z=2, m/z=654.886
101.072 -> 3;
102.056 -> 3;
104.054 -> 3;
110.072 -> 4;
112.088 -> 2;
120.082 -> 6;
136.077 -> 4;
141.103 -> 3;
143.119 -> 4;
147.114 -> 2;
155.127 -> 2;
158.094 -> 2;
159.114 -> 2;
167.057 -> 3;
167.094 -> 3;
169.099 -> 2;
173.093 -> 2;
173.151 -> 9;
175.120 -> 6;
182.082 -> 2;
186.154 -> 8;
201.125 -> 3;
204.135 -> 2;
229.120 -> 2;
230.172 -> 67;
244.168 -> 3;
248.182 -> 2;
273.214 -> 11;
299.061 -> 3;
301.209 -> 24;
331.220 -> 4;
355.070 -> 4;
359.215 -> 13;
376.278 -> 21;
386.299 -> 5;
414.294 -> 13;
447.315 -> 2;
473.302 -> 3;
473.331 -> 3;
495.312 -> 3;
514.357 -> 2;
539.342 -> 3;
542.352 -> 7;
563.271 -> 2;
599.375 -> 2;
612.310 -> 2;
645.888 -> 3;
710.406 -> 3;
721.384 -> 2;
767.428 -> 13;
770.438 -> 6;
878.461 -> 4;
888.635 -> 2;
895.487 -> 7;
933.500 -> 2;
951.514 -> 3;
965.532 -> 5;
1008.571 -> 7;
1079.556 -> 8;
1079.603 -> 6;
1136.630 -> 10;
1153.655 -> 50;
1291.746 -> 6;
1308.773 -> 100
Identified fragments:
  376.278 y1 +K[TMT6plex]
  539.342 y2 +Y
  710.406 y4 +GN
  767.428 y5 +G
  895.487 y6 +Q
  1008.571 y7 +L
  301.209 b1 +[TMT6plex]-A
  414.294 b2 +L
  542.352 b3 +Q
  599.375 b4 +G
  770.438 b6 +GN
  933.500 b7 +Y
  878.461 y6-NH3
  273.214 a1
  386.299 a2
  514.357 a3
  645.888 precursor-H2O++
  1308.773 precursor
  101.072 imm Q
  136.077 imm Y
  230.172 whole tag
Best hit: [TMT6plex]-ALQGGNYK[TMT6plex] (secure)
Calculated mass: 1307.7603 Da | Bonds covered: 6 of 7 | Source protein: 3-phosphoshikimate 1-carboxyvinyltransferase (aroA, Q0KDH9) | Residues: 104-111 | Measured neutral mass: 1307.757 Da | Specificity: one end was not made by the enzyme

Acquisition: Sample species: Cupriavidus necator H16. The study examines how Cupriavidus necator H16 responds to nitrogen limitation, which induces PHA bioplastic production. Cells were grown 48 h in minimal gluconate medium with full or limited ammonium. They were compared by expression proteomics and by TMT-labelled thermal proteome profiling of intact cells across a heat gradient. Experimental condition: strain: H16; material: cells. Protease used: trypsin. Acquired on Q Exactive. Charge deconvolution was applied to those fragments whose charge was readable.